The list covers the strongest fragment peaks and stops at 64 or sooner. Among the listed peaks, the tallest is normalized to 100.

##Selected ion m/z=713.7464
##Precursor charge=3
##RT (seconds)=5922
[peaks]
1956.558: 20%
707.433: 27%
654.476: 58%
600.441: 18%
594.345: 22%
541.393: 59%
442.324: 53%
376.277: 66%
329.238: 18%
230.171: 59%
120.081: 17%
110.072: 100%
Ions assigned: y1 +K[TMT6plex] (376.277); y3 +SM (594.345); y4 +L (707.433); b1 +[TMT6plex]-V (329.238); b2 +L (442.324); b3 +V (541.393); b4 +L (654.476); imm H (110.072); whole tag (230.171)
Best candidate: [TMT6plex]-VLVLPVDGSHWLSMK[TMT6plex] 99%
Modified residues: a TMT 6/10/11-plex tag on the N-terminus and a TMT 6/10/11-plex tag on K15 | Precursor error: -7.2 ppm | Bond coverage: 7 of 14 | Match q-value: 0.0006 | Organism: Danio rerio | Measured neutral mass: 2138.217 Da | Order taken from the database: P5-W11, S13-M14

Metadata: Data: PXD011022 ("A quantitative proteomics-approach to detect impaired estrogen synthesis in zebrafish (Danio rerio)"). The sample analysed here came from Danio rerio. Experimental condition: material: liver; time: 21 days exposure. Digestion of the proteins employed trypsin. Source instrument: Q Exactive.